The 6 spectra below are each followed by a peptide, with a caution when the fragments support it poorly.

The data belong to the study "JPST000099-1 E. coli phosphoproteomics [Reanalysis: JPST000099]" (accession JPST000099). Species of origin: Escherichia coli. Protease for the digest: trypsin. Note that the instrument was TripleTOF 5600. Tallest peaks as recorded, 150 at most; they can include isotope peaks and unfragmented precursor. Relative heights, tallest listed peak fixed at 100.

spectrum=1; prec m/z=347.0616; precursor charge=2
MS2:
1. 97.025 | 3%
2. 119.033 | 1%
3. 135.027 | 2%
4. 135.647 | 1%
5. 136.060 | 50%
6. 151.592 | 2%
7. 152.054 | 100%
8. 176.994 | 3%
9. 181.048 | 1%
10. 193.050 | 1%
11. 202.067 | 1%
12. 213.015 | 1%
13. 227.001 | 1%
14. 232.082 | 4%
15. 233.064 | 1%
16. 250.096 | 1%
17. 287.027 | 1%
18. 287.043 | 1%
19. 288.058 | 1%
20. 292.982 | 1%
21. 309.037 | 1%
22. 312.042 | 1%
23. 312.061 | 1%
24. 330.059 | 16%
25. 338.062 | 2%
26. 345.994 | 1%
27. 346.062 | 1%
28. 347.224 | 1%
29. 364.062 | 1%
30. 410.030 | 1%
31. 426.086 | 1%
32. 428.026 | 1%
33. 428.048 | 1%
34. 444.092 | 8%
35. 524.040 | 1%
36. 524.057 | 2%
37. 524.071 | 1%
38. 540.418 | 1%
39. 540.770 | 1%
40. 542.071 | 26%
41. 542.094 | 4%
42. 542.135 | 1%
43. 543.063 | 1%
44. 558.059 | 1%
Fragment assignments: none made
Rank 1: not identified

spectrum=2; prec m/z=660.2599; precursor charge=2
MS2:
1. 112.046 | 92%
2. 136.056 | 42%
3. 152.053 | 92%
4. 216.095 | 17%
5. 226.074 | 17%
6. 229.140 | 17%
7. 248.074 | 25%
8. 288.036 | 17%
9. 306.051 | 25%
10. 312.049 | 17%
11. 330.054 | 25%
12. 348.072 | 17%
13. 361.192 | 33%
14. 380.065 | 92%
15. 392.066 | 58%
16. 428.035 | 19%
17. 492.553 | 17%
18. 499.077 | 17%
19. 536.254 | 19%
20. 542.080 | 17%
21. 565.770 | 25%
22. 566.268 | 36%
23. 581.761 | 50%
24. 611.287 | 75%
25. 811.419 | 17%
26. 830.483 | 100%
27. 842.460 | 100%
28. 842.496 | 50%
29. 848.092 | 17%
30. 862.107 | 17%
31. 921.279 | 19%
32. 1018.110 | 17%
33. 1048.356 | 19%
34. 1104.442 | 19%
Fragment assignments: none made
Rank 1: no reliable match

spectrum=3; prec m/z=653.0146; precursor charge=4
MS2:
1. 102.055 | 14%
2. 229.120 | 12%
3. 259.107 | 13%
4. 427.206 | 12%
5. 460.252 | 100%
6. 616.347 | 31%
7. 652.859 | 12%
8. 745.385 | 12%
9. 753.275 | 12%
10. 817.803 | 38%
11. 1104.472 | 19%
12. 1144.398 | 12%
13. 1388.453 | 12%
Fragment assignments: 460.252 -> y4; 616.347 -> y6; 745.385 -> y7; 1104.472 -> y10; 753.275 -> b12++; 817.803 -> b13++; 1144.398 -> b9-H2O; 1388.453 -> b11-H2O; 229.120 -> int. VE; 102.055 -> Imm-E
Rank 1: SKRDDDSY(ph)DEDVEDDEGVGEVR (prob. 25%); else S(ph)KRDDDSYDEDVEDDEGVGEVR (prob. 20%); else SKRDDDS(ph)YDEDVEDDEGVGEVR (prob. 15%)
The site of the modification is ambiguous.

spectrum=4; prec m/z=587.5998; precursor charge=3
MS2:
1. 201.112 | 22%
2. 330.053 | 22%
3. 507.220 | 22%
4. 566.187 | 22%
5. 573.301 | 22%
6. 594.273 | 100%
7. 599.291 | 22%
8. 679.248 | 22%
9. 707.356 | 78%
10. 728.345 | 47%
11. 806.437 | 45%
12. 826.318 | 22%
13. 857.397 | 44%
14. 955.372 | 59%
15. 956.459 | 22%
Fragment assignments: 594.273 -> y6; 707.356 -> y7; 806.437 -> y8; 826.318 -> b7; 955.372 -> b8; 566.187 -> b5-H2O; 599.291 -> b6-H3PO4; 728.345 -> b7-H3PO4; 857.397 -> b8-H3PO4; 956.459 -> b9-H3PO4
Rank 1: S(ph)LSDTLEEVLSSSGEK (prob. 70%); else SLS(ph)DTLEEVLSSSGEK (prob. 15%); else SLSDT(ph)LEEVLSSSGEK (prob. 5%)
The site of the modification is ambiguous.

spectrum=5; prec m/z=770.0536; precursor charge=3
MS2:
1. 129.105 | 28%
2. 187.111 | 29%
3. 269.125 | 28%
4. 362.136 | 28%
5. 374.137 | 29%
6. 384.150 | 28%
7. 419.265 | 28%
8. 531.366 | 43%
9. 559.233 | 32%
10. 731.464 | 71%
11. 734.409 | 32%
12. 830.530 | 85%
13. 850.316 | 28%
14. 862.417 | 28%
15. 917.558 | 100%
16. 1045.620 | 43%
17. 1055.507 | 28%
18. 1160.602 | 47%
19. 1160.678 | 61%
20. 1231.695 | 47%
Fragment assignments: 731.464 -> y7; 830.530 -> y8; 917.558 -> y9; 1045.620 -> y10; 362.136 -> b3
Rank 1: DVM(ox)GSWSAAGVADQSVTVLTGIK (prob. 90%)

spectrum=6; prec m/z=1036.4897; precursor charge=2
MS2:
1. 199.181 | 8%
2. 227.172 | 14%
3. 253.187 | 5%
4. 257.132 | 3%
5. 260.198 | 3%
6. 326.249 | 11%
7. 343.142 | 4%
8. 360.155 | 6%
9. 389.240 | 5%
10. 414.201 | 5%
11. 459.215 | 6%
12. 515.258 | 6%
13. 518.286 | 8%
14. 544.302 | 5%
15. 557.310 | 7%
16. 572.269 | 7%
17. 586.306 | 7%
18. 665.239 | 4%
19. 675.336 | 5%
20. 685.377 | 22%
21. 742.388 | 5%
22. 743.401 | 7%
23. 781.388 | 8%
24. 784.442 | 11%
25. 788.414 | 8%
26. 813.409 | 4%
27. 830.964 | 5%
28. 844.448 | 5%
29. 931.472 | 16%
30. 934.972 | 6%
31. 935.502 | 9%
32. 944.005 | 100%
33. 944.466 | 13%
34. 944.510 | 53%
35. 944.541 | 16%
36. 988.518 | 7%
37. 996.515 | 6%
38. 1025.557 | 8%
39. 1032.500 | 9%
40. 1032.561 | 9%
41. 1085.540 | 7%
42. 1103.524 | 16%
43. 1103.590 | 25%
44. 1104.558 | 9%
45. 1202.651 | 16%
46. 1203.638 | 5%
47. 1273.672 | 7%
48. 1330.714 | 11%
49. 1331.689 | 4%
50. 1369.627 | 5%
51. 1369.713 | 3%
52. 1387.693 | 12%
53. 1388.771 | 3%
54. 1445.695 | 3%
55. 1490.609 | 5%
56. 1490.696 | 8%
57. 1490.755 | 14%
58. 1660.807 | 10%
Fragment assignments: 260.198 -> y2; 389.240 -> y3; 518.286 -> y4; 227.172 -> b2; 326.249 -> b3; 557.310 -> b5; 742.388 -> b8; 199.181 -> a2
Rank 1: IIVAC(cam)GGAVATS(ph)TMAAEEIK (prob. 40%); else IIVAC(cam)GGAVATST(ph)MAAEEIK (prob. 30%); else IIVAC(cam)GGAVAT(ph)STMAAEEIK (prob. 20%)
The site of the modification is ambiguous.